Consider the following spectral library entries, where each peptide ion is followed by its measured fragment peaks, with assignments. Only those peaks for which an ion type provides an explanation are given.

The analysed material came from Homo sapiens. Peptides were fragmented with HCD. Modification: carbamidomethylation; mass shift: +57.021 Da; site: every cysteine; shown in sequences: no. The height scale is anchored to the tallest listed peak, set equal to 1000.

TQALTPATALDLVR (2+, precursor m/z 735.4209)
-----
1) 157.134,28 (internal AL-CO)
2) 169.097,17 (internal PA)
3) 175.120,71 (y1)
4) 185.129,49 (internal AL)
5) 200.103,25 (internal QA)
6) 212.103,49 (b2-H2O)
7) 213.087,20 (b2-NH3)
8) 215.139,35 (internal LT)
9) 230.114,555 (b2)
10) 268.166,18 (internal ALT-H2O)
11) 283.141,41 (b3-H2O)
12) 284.123,34 (b3-NH3)
13) 286.176,65 (internal ALT)
14) 301.151,479 (b3)
15) 313.188,28 (internal QAL)
16) 386.240,36 (a4)
17) 387.273,139 (y3)
18) 396.225,22 (b4-H2O)
19) 397.207,19 (b4-NH3)
20) 414.235,41 (b4)
21) 478.280,17 (y9++)
22) 497.272,33 (b5-H2O)
23) 502.301,32 (y4)
24) 515.281,22 (b5)
25) 569.296,26 (internal PATALD)
26) 615.384,25 (y5)
27) 686.422,47 (y6)
28) 787.470,71 (y7)
29) 858.505,58 (y8)
30) 937.549,37 (y9-H2O)
31) 955.559,1000 (y9)
32) 1038.600,25 (y10-H2O)
33) 1056.606,277 (y10)
34) 1169.690,106 (y11)
35) 1222.717,26 (y12-H2O)
36) 1240.729,182 (y12)
-----
P(correct): 0.99

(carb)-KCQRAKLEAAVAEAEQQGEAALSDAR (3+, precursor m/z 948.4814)
-----
1) 175.119,74 (y1)
2) 246.157,396 (y2)
3) 257.124,51 (internal QQ)
4) 361.184,99 (y3)
5) 448.217,467 (y4)
6) 561.302,326 (y5)
7) 632.334,307 (y6)
8) 676.866,166 (b12-NH3++)
9) 703.376,451 (y7)
10) 740.885,82 (b13-H2O++)
11) 749.907,99 (b13++)
12) 785.425,81 (b14++)
13) 832.416,196 (y8)
14) 889.436,1000 (y9)
15) 1000.478,96 (y10-NH3)
16) 1017.495,558 (y10)
17) 1128.529,87 (y11-NH3)
18) 1145.565,276 (y11)
19) 1274.602,269 (y12)
20) 1345.628,214 (y13)
21) 1346.643,272 (y13 M+1)
-----
P(correct): 0.98

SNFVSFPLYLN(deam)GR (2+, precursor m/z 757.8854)
-----
1) 112.087,34 (immonium R-NH3)
2) 120.081,571 (immonium F)
3) 136.076,106 (immonium Y)
4) 158.092,80 (y1-NH3)
5) 174.089,37 (a2)
6) 175.119,173 (y1)
7) 183.150,109 (internal PL-CO)
8) 185.056,93 (b2-NH3)
9) 187.108,31 (internal VS)
10) 202.082,1000 (b2)
11) 211.144,120 (internal PL)
12) 215.115,35 (y2-NH3)
13) 232.140,840 (y2)
14) 330.143,33 (y3-NH3)
15) 347.167,183 (y3)
16) 349.150,341 (b3)
17) 374.207,56 (internal PLY)
18) 460.251,70 (y4)
19) 623.316,107 (y5)
20) 833.451,507 (y7)
21) 980.516,127 (y8)
22) 1067.555,371 (y9)
23) 1166.614,104 (y10)
-----
P(correct): 0.99